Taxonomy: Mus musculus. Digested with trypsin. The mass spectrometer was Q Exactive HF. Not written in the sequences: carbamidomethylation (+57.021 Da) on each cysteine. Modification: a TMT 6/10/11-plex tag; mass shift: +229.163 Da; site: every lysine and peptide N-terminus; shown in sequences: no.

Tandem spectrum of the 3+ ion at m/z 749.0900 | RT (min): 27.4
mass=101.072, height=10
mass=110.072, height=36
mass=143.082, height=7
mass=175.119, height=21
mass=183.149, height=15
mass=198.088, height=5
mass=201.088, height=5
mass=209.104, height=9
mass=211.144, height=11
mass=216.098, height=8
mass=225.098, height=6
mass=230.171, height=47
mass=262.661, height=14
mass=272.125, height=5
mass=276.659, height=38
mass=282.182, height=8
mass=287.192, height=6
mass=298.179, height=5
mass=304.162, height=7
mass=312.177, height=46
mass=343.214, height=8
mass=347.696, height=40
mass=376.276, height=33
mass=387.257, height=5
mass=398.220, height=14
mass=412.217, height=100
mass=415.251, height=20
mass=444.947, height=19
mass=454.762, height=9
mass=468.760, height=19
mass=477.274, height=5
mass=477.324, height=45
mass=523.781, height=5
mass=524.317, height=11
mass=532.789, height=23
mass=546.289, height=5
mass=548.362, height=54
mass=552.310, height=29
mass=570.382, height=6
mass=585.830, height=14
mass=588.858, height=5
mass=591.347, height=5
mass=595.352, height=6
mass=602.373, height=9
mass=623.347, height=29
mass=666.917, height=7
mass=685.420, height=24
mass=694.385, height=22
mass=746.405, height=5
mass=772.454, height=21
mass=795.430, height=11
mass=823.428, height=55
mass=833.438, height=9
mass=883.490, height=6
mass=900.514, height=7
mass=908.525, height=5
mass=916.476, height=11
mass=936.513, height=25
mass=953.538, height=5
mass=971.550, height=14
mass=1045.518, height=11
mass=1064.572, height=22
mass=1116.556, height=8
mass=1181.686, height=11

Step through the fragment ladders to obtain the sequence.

From precursor m/z 749.0900 and charge 3+, the neutral mass comes to 2244.248 Da.

y series, read from the C-terminus, beginning at water plus a proton (19.018):
y1 376.276: +357.258 = K(+229.16)
y2 477.324: +101.048 = T
y3 548.362: +71.038 = A
y4 685.420: +137.058 = H
y5 772.454: +87.034 = S
y6 900.514: +128.060 = Q
y7 971.550: +71.036 = A
y9 1181.686: +210.136 = possibly L/I + P
From the final y ion to the whole peptide (MH+): 1063.57 = an unread stretch

The b-ion series, read from the N-terminus, with a start of 1.007 (one proton):
b1 287.192: +286.185 = G with the terminal +229.16
b2 415.251: +128.059 = Q
b3 552.310: +137.059 = H
b4 623.347: +71.037 = A
b5 694.385: +71.038 = A
b6 823.428: +129.043 = E
b7 936.513: +113.085 = L/I
b8 1064.572: +128.059 = Q

From these steps alone: GQHAAELQ(210.136 Da)AQSHATK. L = Leu or Ile.

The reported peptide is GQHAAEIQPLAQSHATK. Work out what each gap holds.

- PL: calculated 210.137, observed 210.136
Total: 2244.238 Da calculated, 2244.248 Da from the precursor.

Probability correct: 0.99
Peak assignments: b6²⁺ (412.22) | b6 (823.43) | y3 (548.36) | tag ion (230.17) | b4²⁺ (312.18) | y2 (477.32) | b5²⁺ (347.70) | b3²⁺ (276.66) | imm H (110.07) | y1 (376.28) | b3 (552.31) | b4 (623.35) | b7 (936.51) | y4 (685.42) | b8²⁺ (532.79) | b5 (694.39) | b8 (1064.57) | y5 (772.45) | b2 (415.25) | b7²⁺ (468.76) | int PL-CO (183.15) | y7 (971.55) | a3 (524.32) | int PL (211.14) | y9 (1181.69) | a6 (795.43) | imm Q (101.07) | int HA (209.10) | y4²⁺ (343.21) | int QS (216.10) | int PLA (282.18) | int AA (143.08) | y6 (900.51) | b1 (287.19) | int SH (225.10) | y6-NH3 (883.49) | a4 (595.35) | int AE (201.09) | y9²⁺ (591.35) | y7-H2O²⁺ (477.27) | int AAE (272.13) | a2 (387.26) | b8-H2O²⁺ (523.78) | int QS-H2O (198.09) | y7-H2O (953.54)